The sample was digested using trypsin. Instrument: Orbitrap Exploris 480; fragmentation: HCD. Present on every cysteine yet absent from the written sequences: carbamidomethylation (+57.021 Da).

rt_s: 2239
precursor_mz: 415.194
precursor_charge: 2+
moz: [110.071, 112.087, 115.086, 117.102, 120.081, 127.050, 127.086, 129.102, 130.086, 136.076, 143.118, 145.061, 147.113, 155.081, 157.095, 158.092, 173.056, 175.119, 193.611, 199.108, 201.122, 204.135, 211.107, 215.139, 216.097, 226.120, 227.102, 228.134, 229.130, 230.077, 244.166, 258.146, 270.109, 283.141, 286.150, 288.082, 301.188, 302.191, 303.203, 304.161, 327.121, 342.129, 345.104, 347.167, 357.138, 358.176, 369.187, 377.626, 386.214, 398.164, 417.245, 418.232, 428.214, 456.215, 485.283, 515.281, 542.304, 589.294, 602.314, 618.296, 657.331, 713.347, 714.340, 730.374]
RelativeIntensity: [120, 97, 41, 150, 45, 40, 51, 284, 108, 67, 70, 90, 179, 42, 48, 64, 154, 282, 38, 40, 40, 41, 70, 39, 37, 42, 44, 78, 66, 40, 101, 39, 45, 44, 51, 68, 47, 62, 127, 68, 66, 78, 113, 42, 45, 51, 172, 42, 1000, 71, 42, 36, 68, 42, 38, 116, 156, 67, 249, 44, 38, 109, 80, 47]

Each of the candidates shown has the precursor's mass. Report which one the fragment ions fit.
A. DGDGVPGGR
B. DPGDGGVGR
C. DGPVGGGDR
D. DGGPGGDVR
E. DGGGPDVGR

DGDGVPGGR (A). Matched fragment ions of the b and y series: 9 for A, 3 for B, 6 for C, 5 for D and 5 for E.

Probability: 99%
Peak annotations:
  112.09 Imm-R-NH3
  145.06 a2
  158.09 y1-NH3
  173.06 b2
  175.12 y1
  193.61 y4^2
  230.08 internal-GDG
  288.08 b3
  345.10 b4
  369.19 y4-NH3
  386.21 y4
  485.28 y5
  542.30 y6
  657.33 y7
Likely also present: VQSPDGVK [z=2] - y1 147.11, b2 228.13, y3 303.20, y4 418.23, y5 515.28, y6 602.31, y7 730.37